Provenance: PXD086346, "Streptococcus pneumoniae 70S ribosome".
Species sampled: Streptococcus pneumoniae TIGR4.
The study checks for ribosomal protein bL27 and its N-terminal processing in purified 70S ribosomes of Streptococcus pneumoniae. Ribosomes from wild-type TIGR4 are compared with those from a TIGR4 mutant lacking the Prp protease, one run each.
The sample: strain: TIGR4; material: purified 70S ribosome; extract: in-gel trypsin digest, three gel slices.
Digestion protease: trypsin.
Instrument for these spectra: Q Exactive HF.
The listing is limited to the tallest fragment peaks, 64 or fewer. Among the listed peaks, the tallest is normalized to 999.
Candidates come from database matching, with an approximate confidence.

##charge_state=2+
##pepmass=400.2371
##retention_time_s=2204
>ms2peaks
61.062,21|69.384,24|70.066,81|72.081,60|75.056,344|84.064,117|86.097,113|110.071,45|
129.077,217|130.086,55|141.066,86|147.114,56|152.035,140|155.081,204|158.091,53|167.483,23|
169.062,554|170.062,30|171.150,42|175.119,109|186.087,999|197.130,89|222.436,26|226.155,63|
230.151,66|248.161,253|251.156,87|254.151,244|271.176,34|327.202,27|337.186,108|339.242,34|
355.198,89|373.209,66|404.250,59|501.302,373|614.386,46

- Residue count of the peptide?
  The peptide is 8 residues long.

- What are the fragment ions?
  70.066 is Imm-P, 72.081 is Imm-V, 86.097 is Imm-L/I, 130.086 is y1-NH3, 147.114 is y1, 155.081 is int(PG), 158.091 is a2, 169.062 is b2-NH3, 186.087 is b2, 230.151 is y2-H2O, 248.161 is y2, 251.156 is y5++, 254.151 is int(PGV), 271.176 is a3, 355.198 is int(PGVT), 404.250 is y4, 501.302 is y5, 614.386 is y6

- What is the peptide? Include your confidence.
  GQIPGVTK - secure

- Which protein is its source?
  Small ribosomal subunit protein uS14 (rpsN, P66419), residues 79 to 86.

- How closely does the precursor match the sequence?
  The mass error is -0.4 ppm, as the calculated m/z is 400.2373.

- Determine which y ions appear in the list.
  y1, y2, y4, y5 and y6.